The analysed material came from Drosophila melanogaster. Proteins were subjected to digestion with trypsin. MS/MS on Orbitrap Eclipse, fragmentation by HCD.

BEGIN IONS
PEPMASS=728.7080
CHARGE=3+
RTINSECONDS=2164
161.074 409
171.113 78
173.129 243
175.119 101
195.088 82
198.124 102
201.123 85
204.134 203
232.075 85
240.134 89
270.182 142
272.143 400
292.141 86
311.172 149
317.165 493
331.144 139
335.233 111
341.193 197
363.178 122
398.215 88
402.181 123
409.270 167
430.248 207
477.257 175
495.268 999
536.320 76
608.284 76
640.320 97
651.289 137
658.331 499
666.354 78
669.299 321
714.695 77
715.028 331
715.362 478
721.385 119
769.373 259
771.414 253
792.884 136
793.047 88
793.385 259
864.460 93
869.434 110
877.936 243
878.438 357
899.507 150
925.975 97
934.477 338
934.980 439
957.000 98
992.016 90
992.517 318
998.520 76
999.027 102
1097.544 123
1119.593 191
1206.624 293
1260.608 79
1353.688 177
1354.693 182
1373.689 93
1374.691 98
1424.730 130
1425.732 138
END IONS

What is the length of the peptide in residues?
Length: 19 residues.

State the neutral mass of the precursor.
Computed: 2183.102 Da. Method: (m/z − 1.00728) × 3.

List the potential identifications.
[Carbamidomethyl]-MKIGLC[Carbamidomethyl]AFSGYKIYPGHGK
P(correct): 85%
Alternative assignments: none

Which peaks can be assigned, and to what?
161.074 → a1
171.113 → internal-IG
195.088 → internal-GH
204.134 → y2
232.075 → internal-C[Carbamidomethyl]A
292.141 → internal-PGH
317.165 → b2
331.144 → internal-GLC[Carbamidomethyl]
341.193 → y3
398.215 → y4
402.181 → internal-GLC[Carbamidomethyl]A
430.248 → b3
495.268 → y5
658.331 → y6
771.414 → y7
792.884 → y14^2
793.385 → y14^2 M+1
877.936 → y16^2
878.438 → y16^2 M+1
899.507 → y8
934.477 → y17^2
934.980 → y17^2 M+1
998.520 → y18^2
999.027 → y18^2 M+1
1119.593 → y10
1206.624 → y11
1353.688 → y12
1354.693 → y12 M+1
1424.730 → y13
1425.732 → y13 M+1

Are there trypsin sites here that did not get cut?
Yes, 2: after K2 and K12.

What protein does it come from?
Large ribosomal subunit protein eL24 (RpL24, Q9VJY6), residues 1 to 19.